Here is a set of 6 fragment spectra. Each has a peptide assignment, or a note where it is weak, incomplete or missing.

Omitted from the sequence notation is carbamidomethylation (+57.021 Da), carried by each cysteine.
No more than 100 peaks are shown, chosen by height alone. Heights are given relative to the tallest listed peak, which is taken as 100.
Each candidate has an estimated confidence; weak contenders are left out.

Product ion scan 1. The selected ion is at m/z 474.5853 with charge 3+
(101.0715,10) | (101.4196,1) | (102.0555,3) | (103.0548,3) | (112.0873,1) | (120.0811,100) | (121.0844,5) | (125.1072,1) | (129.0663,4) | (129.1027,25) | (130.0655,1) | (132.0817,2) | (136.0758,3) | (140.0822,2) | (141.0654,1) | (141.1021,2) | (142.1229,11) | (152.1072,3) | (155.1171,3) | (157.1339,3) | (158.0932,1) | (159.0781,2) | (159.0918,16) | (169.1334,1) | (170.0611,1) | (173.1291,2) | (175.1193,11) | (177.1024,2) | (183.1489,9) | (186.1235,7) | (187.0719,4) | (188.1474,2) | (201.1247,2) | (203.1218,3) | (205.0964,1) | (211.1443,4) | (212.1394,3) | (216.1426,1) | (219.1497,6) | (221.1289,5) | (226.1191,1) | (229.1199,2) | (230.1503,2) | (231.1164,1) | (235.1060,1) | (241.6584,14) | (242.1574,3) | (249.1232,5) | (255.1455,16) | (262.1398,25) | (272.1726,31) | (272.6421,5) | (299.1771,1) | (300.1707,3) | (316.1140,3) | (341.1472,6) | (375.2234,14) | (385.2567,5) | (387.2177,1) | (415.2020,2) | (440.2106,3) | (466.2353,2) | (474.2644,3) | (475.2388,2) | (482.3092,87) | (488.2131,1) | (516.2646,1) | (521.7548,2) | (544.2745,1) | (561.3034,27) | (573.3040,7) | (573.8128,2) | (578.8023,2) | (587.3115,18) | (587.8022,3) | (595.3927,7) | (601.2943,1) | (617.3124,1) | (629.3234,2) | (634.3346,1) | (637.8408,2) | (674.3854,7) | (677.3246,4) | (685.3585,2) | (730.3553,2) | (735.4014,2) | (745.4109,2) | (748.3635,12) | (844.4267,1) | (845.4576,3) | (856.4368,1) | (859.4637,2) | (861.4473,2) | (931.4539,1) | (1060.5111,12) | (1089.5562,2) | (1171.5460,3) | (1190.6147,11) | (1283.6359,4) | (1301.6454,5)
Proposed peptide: FGKTEGGAIWLDK
Conf.: confident, 99%
PTMs: none
Residues the ladder does not order: T4-E5, D12-K13
Peak labels:
  262.1398 y2 +DK
  375.2234 y3 +L
  561.3034 y4 +W
  674.3854 y5 +I
  859.4637 y8 +GGA
  1089.5562 y10 +TE
  637.8408 y12(2+) +GK
  205.0964 b2 +FG
  677.3246 b7
  748.3635 b8 +A
  861.4473 b9 +I
  129.1027 y1-H2O
  544.2745 y4-NH3
  272.6421 y4-NH3(2+)
  158.0932 b3-H2O(2+)
  730.3553 b8-H2O
  844.4267 b9-NH3
  629.3234 b12-H2O(2+)
  177.1024 a2
  102.0555 imm E
  120.0811 imm F
  159.0918 imm W
  121.0844 imm F isotope

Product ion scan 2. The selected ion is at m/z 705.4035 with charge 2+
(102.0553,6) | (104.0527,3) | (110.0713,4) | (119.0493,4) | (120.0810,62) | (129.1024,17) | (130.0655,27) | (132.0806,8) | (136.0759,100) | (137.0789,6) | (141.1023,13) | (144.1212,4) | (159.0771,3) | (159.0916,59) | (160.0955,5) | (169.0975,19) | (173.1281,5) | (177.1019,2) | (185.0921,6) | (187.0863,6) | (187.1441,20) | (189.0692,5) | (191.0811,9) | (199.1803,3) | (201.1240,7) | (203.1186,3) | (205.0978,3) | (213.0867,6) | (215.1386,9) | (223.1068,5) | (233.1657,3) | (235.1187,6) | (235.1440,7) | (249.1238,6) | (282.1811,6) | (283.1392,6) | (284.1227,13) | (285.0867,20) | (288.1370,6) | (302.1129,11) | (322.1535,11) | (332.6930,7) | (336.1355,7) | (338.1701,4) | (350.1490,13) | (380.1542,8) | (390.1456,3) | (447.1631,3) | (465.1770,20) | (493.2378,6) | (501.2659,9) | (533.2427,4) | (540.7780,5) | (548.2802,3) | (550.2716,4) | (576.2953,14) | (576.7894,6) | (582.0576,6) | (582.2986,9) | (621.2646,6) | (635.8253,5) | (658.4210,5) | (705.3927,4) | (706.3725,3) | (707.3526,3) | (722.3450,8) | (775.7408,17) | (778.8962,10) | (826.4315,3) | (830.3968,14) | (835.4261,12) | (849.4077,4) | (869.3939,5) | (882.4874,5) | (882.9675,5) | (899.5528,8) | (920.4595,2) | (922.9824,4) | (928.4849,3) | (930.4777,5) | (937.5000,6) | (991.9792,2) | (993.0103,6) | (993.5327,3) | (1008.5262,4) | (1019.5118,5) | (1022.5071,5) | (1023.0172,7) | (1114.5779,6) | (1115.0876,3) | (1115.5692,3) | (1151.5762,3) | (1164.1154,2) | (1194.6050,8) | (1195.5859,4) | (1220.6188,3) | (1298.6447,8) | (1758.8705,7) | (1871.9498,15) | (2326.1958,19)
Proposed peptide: (pyro)-QAGASIAGIGIVIEK
Conf.: tentative, 60%
Peak labels:
  658.4210 y6
  899.5528 y9 +AGI
  582.2986 b7
  129.1024 y1-H2O
  380.1542 b5-H2O
  493.2378 b6-H2O
  102.0553 imm E

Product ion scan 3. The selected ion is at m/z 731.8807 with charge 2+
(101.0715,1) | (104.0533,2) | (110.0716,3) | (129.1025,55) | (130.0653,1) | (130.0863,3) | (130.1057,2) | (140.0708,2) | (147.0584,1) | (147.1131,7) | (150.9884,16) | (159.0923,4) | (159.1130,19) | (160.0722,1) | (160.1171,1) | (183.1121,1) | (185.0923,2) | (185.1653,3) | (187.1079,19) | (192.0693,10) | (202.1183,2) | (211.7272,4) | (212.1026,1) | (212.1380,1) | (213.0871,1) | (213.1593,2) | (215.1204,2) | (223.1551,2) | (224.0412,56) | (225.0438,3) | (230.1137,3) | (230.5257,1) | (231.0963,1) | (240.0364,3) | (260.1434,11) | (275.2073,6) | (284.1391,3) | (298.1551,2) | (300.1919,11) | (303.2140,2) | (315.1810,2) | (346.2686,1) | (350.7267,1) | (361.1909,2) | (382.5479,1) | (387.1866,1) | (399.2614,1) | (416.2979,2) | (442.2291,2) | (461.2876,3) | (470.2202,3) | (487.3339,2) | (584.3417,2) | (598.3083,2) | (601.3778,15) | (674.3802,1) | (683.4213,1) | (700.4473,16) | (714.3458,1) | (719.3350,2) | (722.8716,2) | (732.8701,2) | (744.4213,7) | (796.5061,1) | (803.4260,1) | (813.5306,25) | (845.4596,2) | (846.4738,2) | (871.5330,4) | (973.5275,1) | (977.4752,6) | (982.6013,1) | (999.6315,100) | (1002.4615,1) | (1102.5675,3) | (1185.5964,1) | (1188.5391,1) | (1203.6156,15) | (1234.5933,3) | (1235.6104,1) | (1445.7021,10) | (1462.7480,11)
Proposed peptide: MKTEQTPWWKK
Conf.: fairly confident, 90%
PTMs: none
Residues the ladder does not order: M1-K2, P7-W8
Peak labels:
  147.1131 y1 +K
  275.2073 y2 +K
  461.2876 y3 +W
  744.4213 y5 +PW
  845.4596 y6 +T
  973.5275 y7 +Q
  1102.5675 y8 +E
  1203.6156 y9 +T
  260.1434 b2 +MK
  361.1909 b3 +T
  719.3350 b6 +EQT
  1002.4615 b8 +PW
  1188.5391 b9 +W
  129.1025 y1-H2O
  130.0863 y1-NH3
  1185.5964 y9-H2O
  722.8716 p-H2O(2+)
  1462.7480 p
  101.0715 imm Q
  104.0533 imm M
  159.0923 imm W
  130.1057 y1-H2O isotope

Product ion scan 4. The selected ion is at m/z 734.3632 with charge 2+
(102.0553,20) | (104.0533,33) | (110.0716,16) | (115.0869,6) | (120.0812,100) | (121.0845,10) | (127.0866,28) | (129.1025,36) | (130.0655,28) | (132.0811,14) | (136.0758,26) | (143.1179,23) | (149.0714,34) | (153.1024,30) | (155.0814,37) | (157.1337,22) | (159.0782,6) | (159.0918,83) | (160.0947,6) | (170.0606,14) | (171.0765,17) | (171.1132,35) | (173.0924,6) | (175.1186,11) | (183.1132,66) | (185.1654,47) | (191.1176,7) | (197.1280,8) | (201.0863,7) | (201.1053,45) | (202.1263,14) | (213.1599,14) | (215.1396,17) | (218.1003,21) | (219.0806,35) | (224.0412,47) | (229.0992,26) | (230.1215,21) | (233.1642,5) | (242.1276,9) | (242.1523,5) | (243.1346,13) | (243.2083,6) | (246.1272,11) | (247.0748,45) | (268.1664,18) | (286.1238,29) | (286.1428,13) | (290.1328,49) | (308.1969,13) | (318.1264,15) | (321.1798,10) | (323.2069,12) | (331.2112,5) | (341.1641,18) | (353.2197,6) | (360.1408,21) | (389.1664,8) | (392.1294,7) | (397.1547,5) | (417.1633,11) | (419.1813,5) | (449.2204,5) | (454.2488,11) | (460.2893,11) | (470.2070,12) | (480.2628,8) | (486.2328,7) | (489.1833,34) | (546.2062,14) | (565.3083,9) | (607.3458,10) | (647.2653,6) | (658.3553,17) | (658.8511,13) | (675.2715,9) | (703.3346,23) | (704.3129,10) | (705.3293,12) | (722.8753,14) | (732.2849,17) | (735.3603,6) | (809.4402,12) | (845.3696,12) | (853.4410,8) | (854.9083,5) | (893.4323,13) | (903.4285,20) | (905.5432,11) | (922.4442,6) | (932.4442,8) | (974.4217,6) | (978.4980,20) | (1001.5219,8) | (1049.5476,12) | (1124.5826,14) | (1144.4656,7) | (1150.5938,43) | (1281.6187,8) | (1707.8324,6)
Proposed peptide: WMTAEEIFAELK
Conf.: fairly confident, 90%
PTMs: none
Residues the ladder does not order: E5-I7, F8-K12
Peak labels:
  607.3458 y5
  978.4980 y8 +EEI
  1049.5476 y9 +A
  1150.5938 y10 +T
  1281.6187 y11 +M
  318.1264 b2 +WM
  419.1813 b3 +T
  129.1025 y1-H2O
  290.1328 a2
  102.0553 imm E
  104.0533 imm M
  120.0812 imm F
  159.0918 imm W
  121.0845 imm F isotope
  160.0947 imm W isotope

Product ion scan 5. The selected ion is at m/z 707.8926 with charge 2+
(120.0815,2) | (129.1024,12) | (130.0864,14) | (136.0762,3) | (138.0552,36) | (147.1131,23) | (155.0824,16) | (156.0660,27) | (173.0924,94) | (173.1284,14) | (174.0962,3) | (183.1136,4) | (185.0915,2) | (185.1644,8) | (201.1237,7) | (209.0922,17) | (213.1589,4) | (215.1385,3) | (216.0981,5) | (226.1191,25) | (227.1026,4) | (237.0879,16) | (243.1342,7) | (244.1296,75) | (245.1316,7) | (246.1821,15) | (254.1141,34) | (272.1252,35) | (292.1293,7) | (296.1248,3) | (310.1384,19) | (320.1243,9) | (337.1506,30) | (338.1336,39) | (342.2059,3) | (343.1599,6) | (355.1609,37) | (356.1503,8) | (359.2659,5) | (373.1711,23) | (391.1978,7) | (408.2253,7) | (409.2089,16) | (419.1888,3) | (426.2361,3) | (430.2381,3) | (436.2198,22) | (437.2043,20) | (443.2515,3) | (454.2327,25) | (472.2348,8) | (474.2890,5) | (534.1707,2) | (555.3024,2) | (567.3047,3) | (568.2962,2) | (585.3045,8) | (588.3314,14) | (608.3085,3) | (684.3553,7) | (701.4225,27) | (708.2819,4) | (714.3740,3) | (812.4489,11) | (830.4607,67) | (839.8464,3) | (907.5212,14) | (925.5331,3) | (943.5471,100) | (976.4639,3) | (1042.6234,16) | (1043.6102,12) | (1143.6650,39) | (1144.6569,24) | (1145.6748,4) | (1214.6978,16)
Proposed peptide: K(ac)VSDLNIDELVK
Conf.: leaning, 70%
Lower-ranked matches: (ac)-KVSDLNIDELVK - doubtful, 5%
Peak labels (first sequence):
  147.1131 y1 +K
  246.1821 y2 +V
  359.2659 y3 +L
  830.4607 y7
  943.5471 y8 +L
  472.2348 b4
  812.4489 b7 +LNI
  585.3045 b10(2+) +DEL
  129.1024 y1-H2O
  130.0864 y1-NH3
  925.5331 y8-H2O
  454.2327 b4-H2O
  567.3047 b5-H2O
  568.2962 b5-NH3
  343.1599 internal-DLN

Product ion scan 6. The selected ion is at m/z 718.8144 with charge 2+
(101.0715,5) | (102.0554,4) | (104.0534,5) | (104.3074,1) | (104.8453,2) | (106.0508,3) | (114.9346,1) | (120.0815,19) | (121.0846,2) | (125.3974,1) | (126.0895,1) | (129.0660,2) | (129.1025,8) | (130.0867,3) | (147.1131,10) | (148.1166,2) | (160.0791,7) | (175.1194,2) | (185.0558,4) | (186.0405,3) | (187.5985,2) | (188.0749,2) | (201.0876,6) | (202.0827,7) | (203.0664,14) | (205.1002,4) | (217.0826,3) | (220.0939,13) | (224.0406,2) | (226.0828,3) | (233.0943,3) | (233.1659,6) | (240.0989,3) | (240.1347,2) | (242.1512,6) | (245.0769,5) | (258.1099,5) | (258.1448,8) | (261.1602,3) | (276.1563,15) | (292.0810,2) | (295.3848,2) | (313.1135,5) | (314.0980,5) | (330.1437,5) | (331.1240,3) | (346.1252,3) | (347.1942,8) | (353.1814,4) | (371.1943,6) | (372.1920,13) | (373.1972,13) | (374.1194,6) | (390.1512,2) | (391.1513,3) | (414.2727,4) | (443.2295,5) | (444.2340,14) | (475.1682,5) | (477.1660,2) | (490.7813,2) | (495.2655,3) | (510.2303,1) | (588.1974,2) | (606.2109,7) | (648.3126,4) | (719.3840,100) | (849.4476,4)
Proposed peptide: MTDEEIEQLQNS
Conf.: fairly confident, 85%
PTMs: none
Residues the ladder does not order: M1-T2, D3-E4, I6-Q10
Peak labels:
  106.0508 y1 +S
  220.0939 y2 +N
  233.0943 b2 +MT
  477.1660 b4 +DE
  606.2109 b5 +E
  202.0827 y2-H2O
  203.0664 y2-NH3
  330.1437 y3-H2O
  331.1240 y3-NH3
  443.2295 y4-H2O
  588.1974 b5-H2O
  205.1002 a2
  346.1252 internal-TDE
  353.1814 internal-IEQ-H2O
  371.1943 internal-IEQ
  374.1194 internal-DEE
  475.1682 internal-TDEE
  101.0715 imm Q
  102.0554 imm E
  104.0534 imm M

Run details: The sample was obtained from Bacillus subtilis subsp. subtilis str. 168. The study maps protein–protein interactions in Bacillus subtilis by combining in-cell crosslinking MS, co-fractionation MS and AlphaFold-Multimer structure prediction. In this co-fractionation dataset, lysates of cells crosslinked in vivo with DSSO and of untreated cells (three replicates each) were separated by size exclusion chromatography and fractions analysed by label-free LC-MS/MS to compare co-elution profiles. Sample details: strain: 168. Digestion protease: trypsin. The instrument was Q Exactive.